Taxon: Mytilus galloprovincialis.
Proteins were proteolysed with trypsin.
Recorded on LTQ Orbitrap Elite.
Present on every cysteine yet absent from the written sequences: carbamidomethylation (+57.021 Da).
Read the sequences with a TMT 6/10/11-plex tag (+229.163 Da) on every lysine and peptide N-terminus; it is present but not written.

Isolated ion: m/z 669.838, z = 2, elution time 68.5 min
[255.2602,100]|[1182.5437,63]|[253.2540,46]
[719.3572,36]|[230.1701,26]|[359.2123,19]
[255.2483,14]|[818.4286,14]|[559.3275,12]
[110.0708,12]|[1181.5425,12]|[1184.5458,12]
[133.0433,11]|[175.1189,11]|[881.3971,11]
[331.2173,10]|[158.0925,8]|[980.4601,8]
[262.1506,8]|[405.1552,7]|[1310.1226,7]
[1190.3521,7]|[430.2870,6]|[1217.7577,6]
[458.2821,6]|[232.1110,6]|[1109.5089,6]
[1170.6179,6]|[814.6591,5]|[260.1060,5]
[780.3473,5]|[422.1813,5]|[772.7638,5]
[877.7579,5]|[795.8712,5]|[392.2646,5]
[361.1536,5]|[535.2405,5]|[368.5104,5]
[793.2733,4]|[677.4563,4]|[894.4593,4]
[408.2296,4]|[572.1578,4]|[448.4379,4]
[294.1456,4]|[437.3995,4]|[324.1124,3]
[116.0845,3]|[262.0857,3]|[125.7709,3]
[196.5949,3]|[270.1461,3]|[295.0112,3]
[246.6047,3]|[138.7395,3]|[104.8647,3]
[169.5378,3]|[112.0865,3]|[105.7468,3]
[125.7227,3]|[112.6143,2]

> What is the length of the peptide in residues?
9 residues in total.

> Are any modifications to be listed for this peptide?
Nope.

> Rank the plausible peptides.
EVTCVVCSR (firm)

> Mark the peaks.
175.1189 → y1
262.1506 → y2
422.1813 → y3
780.3473 → y6
881.3971 → y7
980.4601 → y8
359.2123 → b1
458.2821 → b2
559.3275 → b3
719.3572 → b4
818.4286 → b5
158.0925 → y1-NH3
405.1552 → y3-NH3
331.2173 → a1
430.2870 → a2
361.1536 → int(VTC)
112.0865 → immonium R-NH3
133.0433 → immonium C(cam)
230.1701 → whole tag

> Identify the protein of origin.
Uncharacterized protein (MGAL_10B070319, A0A8B6CFU8), residues 287 to 295.